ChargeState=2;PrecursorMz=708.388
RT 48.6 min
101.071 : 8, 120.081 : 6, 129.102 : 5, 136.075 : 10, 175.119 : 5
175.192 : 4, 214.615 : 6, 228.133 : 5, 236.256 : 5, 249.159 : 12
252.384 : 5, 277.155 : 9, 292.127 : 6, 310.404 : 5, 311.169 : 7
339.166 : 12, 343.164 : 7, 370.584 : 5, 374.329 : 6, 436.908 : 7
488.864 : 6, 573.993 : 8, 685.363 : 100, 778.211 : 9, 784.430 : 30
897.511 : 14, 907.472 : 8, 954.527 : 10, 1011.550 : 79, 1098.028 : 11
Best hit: LYQGGIVPGNELR [confident, 99%]
Molecular formula: C63H102N18O19
Share of listed intensity explained: 70%
Bond coverage: 7 of 12
Observed mass: 1414.761 Da
Residues the ladder does not order: L1-Y2, P8-L12
Explained peaks:
685.363 y6
1011.550 y10
784.430 y7
897.511 y8
249.159 a2
136.075 imm Y
954.527 y9
277.155 b2
101.071 imm Q
292.127 int. YQ
228.133 int. GGI
175.119 y1

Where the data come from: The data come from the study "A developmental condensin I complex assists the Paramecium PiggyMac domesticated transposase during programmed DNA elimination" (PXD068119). Origin (species): Paramecium tetraurelia. The study asks how the Paramecium PiggyMac (Pgm) domesticated transposase and its PgmL partners are targeted during programmed DNA elimination. Proximity labelling proteomes of Pgm and PgmL4a revealed condensin I subunits, and immunoprecipitations of a developmental condensin tested its physical links to the cleavage machinery. The sample was digested using trypsin. Recorded on timsTOF Pro 2.